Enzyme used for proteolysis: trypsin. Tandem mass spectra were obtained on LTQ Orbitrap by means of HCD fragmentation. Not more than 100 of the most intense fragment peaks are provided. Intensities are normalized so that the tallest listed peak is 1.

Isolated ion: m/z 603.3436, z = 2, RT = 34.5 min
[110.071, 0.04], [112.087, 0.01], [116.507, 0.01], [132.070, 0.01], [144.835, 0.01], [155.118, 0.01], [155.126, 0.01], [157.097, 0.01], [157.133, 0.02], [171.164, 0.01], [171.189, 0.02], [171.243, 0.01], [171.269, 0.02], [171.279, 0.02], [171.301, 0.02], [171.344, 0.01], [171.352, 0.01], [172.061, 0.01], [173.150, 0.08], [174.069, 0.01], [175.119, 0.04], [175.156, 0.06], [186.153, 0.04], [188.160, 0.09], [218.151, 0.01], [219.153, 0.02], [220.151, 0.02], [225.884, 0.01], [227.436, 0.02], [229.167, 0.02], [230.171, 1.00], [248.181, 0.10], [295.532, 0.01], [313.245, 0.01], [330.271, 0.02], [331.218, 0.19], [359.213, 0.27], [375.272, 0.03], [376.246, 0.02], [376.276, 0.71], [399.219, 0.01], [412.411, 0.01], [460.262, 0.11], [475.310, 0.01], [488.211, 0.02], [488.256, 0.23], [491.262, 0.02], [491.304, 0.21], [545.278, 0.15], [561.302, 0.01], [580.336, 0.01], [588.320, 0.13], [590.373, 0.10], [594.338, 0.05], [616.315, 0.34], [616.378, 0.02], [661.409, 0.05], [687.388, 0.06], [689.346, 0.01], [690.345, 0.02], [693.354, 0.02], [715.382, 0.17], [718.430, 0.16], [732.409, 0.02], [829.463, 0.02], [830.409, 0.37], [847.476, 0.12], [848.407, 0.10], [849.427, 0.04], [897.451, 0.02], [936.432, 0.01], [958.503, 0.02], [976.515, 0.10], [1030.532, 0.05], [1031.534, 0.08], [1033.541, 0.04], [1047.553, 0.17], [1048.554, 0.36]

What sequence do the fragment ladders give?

The precursor ion at m/z 603.3436 carries charge 2+, so its neutral mass is 1204.673 Da.

y-ion ladder, read starting at the C-terminus, from H2O plus a proton (19.018):
y1 376.276: +357.258 = K(+229.16)
y2 491.304: +115.028 = D
y3 590.373: +99.069 = V
y4 661.409: +71.036 = A
y5 718.430: +57.021 = G
y6 847.476: +129.046 = E
MH+ - last y ion: 358.20 = E with the terminal +229.16

b ladder (N-terminus first), start = proton (1.007):
b1 359.213: +358.206 = E with the terminal +229.16
b2 488.256: +129.043 = E
b3 545.278: +57.022 = G
b4 616.315: +71.037 = A
b5 715.382: +99.067 = V
b6 830.409: +115.027 = D
Taking water and the last b ion from MH+ leaves 357.26 = K(+229.16)

The matching peptide is (+229.16)-EEGAVDK(+229.16); 1204.671 Da is its calculated mass.

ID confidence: very strong, 99%
Matched peaks:
- 376.276: y1
- 491.304: y2
- 590.373: y3
- 661.409: y4
- 718.430: y5
- 847.476: y6
- 359.213: b1
- 488.256: b2
- 545.278: b3
- 616.315: b4
- 715.382: b5
- 830.409: b6
- 829.463: y6-H2O
- 331.218: a1
- 460.262: a2
- 588.320: a4
- 687.388: a5
- 594.338: parent-H2O^2
- 230.171: intact tag